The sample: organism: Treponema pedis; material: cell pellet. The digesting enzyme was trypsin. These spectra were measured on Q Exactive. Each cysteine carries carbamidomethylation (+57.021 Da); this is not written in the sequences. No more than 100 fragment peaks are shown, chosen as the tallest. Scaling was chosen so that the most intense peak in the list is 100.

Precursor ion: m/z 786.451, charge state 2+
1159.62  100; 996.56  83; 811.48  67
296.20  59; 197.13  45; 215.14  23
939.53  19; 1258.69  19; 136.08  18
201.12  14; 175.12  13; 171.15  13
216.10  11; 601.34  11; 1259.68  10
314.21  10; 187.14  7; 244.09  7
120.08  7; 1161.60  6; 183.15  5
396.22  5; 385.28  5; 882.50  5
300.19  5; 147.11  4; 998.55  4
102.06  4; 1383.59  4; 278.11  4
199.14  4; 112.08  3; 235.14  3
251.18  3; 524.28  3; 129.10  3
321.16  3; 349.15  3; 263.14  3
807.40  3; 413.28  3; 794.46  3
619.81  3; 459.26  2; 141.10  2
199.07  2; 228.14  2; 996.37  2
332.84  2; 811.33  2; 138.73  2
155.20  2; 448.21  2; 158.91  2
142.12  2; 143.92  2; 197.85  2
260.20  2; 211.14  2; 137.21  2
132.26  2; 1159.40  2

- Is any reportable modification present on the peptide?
  The answer is no.

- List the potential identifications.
  ITVVYGGAPIGQQLR [0.99]

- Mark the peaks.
  y1	175.12
y5	601.34
y7	811.48
y8	882.50
y9	939.53
y10	996.56
y11	1159.62
y12	1258.69
b2	215.14
b3	314.21
b4	413.28
y7-NH3	794.46
b2-H2O	197.13
b3-H2O	296.20
a2	187.14
a4	385.28
int. VV-CO	171.15
int. PI-CO	183.15
int. VV	199.14
int. TV	201.12
int. PI	211.14
int. VY-CO	235.14
int. VY	263.14
int. YGG	278.11
int. TVV	300.19
int. YGGA	349.15
int. PIGQ	396.22
int. PIGQQ	524.28
imm(Y)	136.08

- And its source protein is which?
  DEAD/DEAH box helicase (TPE_2131, S5ZW85, Treponema pedis), residues 103 to 117.

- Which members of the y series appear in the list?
  y1, y5, y7, y8, y9, y10, y11 and y12.

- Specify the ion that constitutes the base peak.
  At m/z 1159.62 the ion is y11, which denotes the last 11 residues (YGGAPIGQQLR), charge 1+.